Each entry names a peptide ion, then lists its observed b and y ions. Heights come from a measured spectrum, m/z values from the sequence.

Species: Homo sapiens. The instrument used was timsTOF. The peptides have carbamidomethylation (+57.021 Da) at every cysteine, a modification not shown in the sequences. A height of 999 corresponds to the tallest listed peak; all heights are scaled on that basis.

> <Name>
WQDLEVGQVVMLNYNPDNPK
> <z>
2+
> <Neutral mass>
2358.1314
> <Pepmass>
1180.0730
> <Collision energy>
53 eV
  pic 358.21 / 524 = y3
  pic 430.17 / 999 = b3
  pic 543.26 / 849 = b4
  pic 570.29 / 543 = y5
  pic 672.30 / 337 = b5
  pic 684.33 / 300 = y6
  pic 771.37 / 287 = b6
  pic 828.39 / 393 = b7
  pic 956.45 / 237 = b8
  pic 961.44 / 487 = y8
  pic 1055.52 / 331 = b9
  pic 1074.52 / 375 = y9
  pic 1205.56 / 144 = y10
  pic 1285.62 / 400 = b11
  pic 1304.63 / 431 = y11
  pic 1403.70 / 244 = y12

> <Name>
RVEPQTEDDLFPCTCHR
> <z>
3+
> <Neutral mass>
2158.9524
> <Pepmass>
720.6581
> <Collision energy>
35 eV
  pic 256.18 / 453 = b2
  pic 385.22 / 546 = b3
  pic 415.67 / 668 = y6 2+
  pic 472.21 / 481 = y3
  pic 482.27 / 374 = b4
  pic 535.74 / 654 = b9 2+
  pic 545.75 / 618 = y8 2+
  pic 573.26 / 417 = y4
  pic 610.33 / 424 = b5
  pic 725.30 / 237 = y11 2+
  pic 733.29 / 747 = y5
  pic 830.34 / 905 = y6
  pic 977.41 / 395 = y7
  pic 1070.47 / 755 = b9
  pic 1183.56 / 999 = b10
  pic 1330.63 / 288 = b11

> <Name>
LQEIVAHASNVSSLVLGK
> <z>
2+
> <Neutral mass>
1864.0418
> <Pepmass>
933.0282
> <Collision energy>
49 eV
  pic 242.15 / 204 = b2
  pic 317.22 / 999 = y3
  pic 371.19 / 564 = b3
  pic 416.29 / 177 = y4
  pic 484.28 / 224 = b4
  pic 529.37 / 435 = y5
  pic 583.34 / 727 = b5
  pic 654.38 / 469 = b6
  pic 703.43 / 489 = y7
  pic 791.44 / 292 = b7
  pic 862.48 / 353 = b8
  pic 916.55 / 415 = y9
  pic 949.51 / 442 = b9
  pic 1003.58 / 360 = y10
  pic 1074.62 / 591 = y11
  pic 1282.71 / 217 = y13
  pic 1449.77 / 68 = b14

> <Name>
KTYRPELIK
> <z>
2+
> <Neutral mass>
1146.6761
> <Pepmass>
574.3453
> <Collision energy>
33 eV
  pic 260.20 / 962 = y2
  pic 373.28 / 851 = y3
  pic 502.32 / 407 = y4
  pic 549.31 / 814 = b4
  pic 646.37 / 765 = b5
  pic 775.41 / 999 = b6
  pic 888.49 / 876 = b7
  pic 918.54 / 579 = y7
  pic 1001.58 / 604 = b8
  pic 1019.59 / 666 = y8

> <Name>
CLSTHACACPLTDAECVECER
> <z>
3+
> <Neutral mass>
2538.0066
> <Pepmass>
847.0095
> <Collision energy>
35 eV
  pic 274.12 / 538 = b2
  pic 361.15 / 249 = b3
  pic 426.67 / 710 = y6 2+
  pic 451.19 / 796 = b8 2+
  pic 464.19 / 51 = y3
  pic 526.71 / 340 = y8 2+
  pic 531.20 / 538 = b9 2+
  pic 579.73 / 999 = b10 2+
  pic 593.23 / 345 = y4
  pic 599.26 / 51 = b5
  pic 634.75 / 350 = y10 2+
  pic 636.27 / 806 = b11 2+
  pic 686.79 / 649 = b12 2+
  pic 692.30 / 451 = y5
  pic 739.82 / 46 = y12 2+
  pic 744.31 / 254 = b13 2+
  pic 779.83 / 456 = b14 2+
  pic 852.33 / 619 = y6
  pic 855.35 / 188 = y14 2+
  pic 901.37 / 203 = b8
  pic 924.36 / 264 = b16 2+
  pic 973.90 / 421 = b17 2+
  pic 981.38 / 467 = y7
  pic 1039.41 / 614 = y17 2+
  pic 1052.41 / 269 = y8
  pic 1061.40 / 375 = b9
  pic 1167.44 / 467 = y9
  pic 1268.49 / 137 = y10
  pic 1271.53 / 213 = b11
  pic 1381.57 / 46 = y11
  pic 1478.62 / 213 = y12

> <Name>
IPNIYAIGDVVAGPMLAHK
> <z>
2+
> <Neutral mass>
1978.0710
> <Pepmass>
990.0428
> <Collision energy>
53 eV
  pic 211.14 / 251 = b2
  pic 284.17 / 374 = y2
  pic 325.19 / 524 = b3
  pic 355.21 / 332 = y3
  pic 438.27 / 685 = b4
  pic 468.29 / 734 = y4
  pic 601.33 / 510 = b5
  pic 672.37 / 999 = b6
  pic 696.39 / 360 = y6
  pic 753.41 / 318 = y7
  pic 785.46 / 545 = b7
  pic 824.44 / 259 = y8
  pic 842.48 / 38 = b8
  pic 923.51 / 192 = y9
  pic 957.50 / 360 = b9
  pic 1022.58 / 377 = y10
  pic 1056.57 / 147 = b10
  pic 1137.61 / 35 = y11
  pic 1155.64 / 199 = b11
  pic 1194.63 / 685 = y12
  pic 1226.68 / 199 = b12
  pic 1283.70 / 70 = b13
  pic 1307.71 / 342 = y13
  pic 1378.75 / 157 = y14
  pic 1380.75 / 185 = b14
  pic 1541.81 / 213 = y15

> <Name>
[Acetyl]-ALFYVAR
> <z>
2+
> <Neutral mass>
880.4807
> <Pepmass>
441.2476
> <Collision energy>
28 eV
  pic 227.14 / 562 = b2
  pic 345.22 / 999 = y3
  pic 508.29 / 749 = y4
  pic 537.27 / 381 = b4
  pic 655.36 / 541 = y5
  pic 768.44 / 166 = y6

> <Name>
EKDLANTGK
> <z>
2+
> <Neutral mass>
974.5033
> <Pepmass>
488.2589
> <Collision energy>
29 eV
  pic 305.18 / 421 = y3
  pic 373.17 / 514 = b3
  pic 419.22 / 621 = y4
  pic 486.26 / 450 = b4
  pic 490.26 / 906 = y5
  pic 603.35 / 457 = y6
  pic 718.37 / 999 = y7
  pic 829.41 / 557 = b8
  pic 846.47 / 378 = y8

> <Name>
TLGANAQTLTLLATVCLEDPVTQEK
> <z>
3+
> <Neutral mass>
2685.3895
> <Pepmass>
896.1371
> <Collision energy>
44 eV
  pic 343.20 / 594 = b4
  pic 457.24 / 774 = b5
  pic 505.26 / 999 = y4
  pic 609.79 / 486 = y10 2+
  pic 656.34 / 387 = b7
  pic 701.38 / 684 = y6
  pic 757.38 / 216 = b8
  pic 816.41 / 432 = y7
  pic 870.47 / 513 = b9
  pic 945.45 / 612 = y8
  pic 971.52 / 882 = b10
  pic 1058.54 / 459 = y9
  pic 1084.60 / 378 = b11
  pic 1218.57 / 252 = y10
  pic 1268.72 / 378 = b13
  pic 1418.68 / 225 = y12

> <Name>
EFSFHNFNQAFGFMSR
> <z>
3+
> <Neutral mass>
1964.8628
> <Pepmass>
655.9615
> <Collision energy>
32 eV
  pic 393.19 / 594 = y3
  pic 540.26 / 508 = y4
  pic 576.25 / 999 = b9 2+
  pic 597.28 / 853 = y5
  pic 611.77 / 422 = b10 2+
  pic 648.28 / 422 = b5
  pic 744.35 / 836 = y6
  pic 815.39 / 947 = y7
  pic 845.38 / 913 = y14 2+
  pic 943.45 / 77 = y8
  pic 1057.49 / 396 = y9
  pic 1204.56 / 198 = y10

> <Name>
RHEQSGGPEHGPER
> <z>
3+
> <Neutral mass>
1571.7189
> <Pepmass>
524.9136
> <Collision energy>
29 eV
  pic 298.15 / 455 = y5 2+
  pic 348.16 / 821 = b6 2+
  pic 376.68 / 403 = b7 2+
  pic 401.21 / 295 = y3
  pic 411.20 / 586 = y7 2+
  pic 423.21 / 464 = b3
  pic 458.24 / 385 = y4
  pic 468.22 / 999 = y9 2+
  pic 511.74 / 352 = y10 2+
  pic 551.27 / 370 = b4
  pic 558.25 / 417 = b10 2+
  pic 586.76 / 333 = b11 2+
  pic 595.29 / 661 = y5
  pic 695.32 / 272 = b6
  pic 708.82 / 657 = y13 2+
  pic 724.34 / 460 = y6
  pic 752.34 / 830 = b7
  pic 821.39 / 239 = y7
  pic 849.40 / 160 = b8
  pic 935.43 / 89 = y9
  pic 978.44 / 113 = b9
  pic 1022.47 / 413 = y10

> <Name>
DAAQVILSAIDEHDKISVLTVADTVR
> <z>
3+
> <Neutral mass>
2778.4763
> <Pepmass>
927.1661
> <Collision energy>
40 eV
  pic 274.19 / 255 = y2
  pic 386.17 / 999 = b4
  pic 485.24 / 548 = b5
  pic 561.30 / 131 = y5
  pic 598.32 / 444 = b6
  pic 660.37 / 725 = y6
  pic 711.40 / 313 = b7
  pic 761.42 / 470 = y7
  pic 798.44 / 242 = b8
  pic 860.45 / 699 = b16 2+
  pic 869.47 / 85 = b9
  pic 874.50 / 300 = y8
  pic 973.57 / 679 = y9
  pic 991.53 / 594 = y18 2+
  pic 1010.04 / 666 = b19 2+
  pic 1035.05 / 614 = y19 2+
  pic 1060.57 / 444 = b20 2+
  pic 1060.60 / 320 = y10
  pic 1091.59 / 555 = y20 2+
  pic 1148.13 / 568 = y21 2+
  pic 1197.67 / 392 = y22 2+

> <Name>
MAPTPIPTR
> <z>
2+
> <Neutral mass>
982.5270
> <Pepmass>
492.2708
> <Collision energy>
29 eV
  pic 276.17 / 413 = y2
  pic 373.22 / 331 = y3
  pic 486.30 / 409 = y4
  pic 498.24 / 440 = b5
  pic 583.36 / 999 = y5
  pic 611.32 / 254 = b6
  pic 684.40 / 563 = y6
  pic 781.46 / 318 = y7
  pic 852.49 / 304 = y8